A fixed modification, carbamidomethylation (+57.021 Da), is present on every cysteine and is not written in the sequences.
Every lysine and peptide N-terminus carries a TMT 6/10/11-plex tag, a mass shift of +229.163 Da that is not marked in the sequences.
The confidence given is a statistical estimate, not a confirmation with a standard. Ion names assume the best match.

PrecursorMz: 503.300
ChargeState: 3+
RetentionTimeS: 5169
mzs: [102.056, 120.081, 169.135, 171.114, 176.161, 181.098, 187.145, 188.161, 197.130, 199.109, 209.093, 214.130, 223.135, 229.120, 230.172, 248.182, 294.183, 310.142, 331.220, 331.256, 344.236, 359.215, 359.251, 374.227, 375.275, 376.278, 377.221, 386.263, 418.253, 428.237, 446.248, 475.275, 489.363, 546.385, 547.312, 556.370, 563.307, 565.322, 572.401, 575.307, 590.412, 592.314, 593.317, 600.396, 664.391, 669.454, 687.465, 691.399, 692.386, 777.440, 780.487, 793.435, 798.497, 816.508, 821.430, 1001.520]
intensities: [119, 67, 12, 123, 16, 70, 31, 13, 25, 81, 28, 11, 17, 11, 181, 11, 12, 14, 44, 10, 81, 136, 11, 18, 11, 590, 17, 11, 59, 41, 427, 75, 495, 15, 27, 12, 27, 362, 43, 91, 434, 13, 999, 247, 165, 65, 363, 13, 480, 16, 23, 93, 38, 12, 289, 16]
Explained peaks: 102.056 is immonium E | 120.081 is immonium F | 171.114 is internal-PT-CO | 181.098 is internal-PT-H2O | 199.109 is internal-PT | 229.120 is internal-VE | 230.172 is intact tag | 331.220 is a1 | 344.236 is y4++ | 359.215 is b1 | 359.251 is y1-NH3 | 376.278 is y1 | 418.253 is a2 | 428.237 is b2-H2O | 446.248 is b2 | 489.363 is y2 | 565.322 is a3 | 572.401 is y3-H2O | 575.307 is b3-H2O | 590.412 is y3 | 593.317 is b3 | 664.391 is a4 | 669.454 is y4-H2O | 687.465 is y4 | 692.386 is b4 | 793.435 is a5 | 798.497 is y5-H2O | 816.508 is y5 | 821.430 is b5 | 1001.520 is b7-H2O
Candidate sequences: {"ESFVEPTLK": "99%"}
Mods: only the fixed ones; Chemical formula: C64[13C]8H116N12[15N]2O20; Backbone bonds with an ion: 8 of 8; Protein's organism: Desulfitobacterium hafniense

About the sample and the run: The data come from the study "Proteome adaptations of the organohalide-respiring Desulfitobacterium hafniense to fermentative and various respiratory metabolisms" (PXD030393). organism=Desulfitobacterium hafniense DCB-2. The sample: strain: DCB-2; material: cells; extract: OFF-Gel peptide fraction; fraction: 02. Digest: trypsin. MS instrument: Orbitrap Fusion Lumos | fragmentation: HCD.